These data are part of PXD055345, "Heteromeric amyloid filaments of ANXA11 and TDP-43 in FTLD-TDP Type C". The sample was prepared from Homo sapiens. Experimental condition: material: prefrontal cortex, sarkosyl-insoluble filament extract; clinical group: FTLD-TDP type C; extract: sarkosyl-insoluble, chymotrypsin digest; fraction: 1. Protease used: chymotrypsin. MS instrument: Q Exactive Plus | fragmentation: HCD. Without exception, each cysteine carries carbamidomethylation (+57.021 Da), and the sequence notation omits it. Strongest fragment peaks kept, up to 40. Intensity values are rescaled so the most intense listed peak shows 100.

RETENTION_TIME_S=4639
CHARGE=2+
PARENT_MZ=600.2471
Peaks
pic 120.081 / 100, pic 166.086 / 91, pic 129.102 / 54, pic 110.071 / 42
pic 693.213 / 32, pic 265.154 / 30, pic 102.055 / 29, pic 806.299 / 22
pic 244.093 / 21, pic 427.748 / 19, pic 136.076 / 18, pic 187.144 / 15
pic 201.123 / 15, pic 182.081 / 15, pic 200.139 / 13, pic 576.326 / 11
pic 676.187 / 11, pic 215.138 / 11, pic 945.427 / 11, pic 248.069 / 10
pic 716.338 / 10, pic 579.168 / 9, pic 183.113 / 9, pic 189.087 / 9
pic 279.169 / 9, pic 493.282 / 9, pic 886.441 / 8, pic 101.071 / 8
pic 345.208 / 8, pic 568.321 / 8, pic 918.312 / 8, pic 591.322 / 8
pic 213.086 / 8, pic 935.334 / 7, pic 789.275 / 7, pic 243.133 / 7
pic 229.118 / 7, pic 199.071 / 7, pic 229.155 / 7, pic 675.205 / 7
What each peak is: 166.09 y1; 265.15 y2; 248.07 b2; 579.17 b5; 693.21 b6; 806.30 b7; 935.33 b8; 675.21 b6-H2O; 676.19 b6-NH3; 789.28 b7-NH3; 918.31 b8-NH3; 201.12 int. EV-CO; 215.14 int. IE-CO; 229.12 int. EV; 243.13 int. IE; 244.09 int. EN; 102.06 Imm-E; 120.08 Imm-F
Top hit: SCSDENIEVF
Posterior probability: 0.99
Close rivals: -
Precursor error: -1.3 ppm
Explained intensity: 58%
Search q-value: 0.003
Stretches of unproven order: S1-C2, S3-E5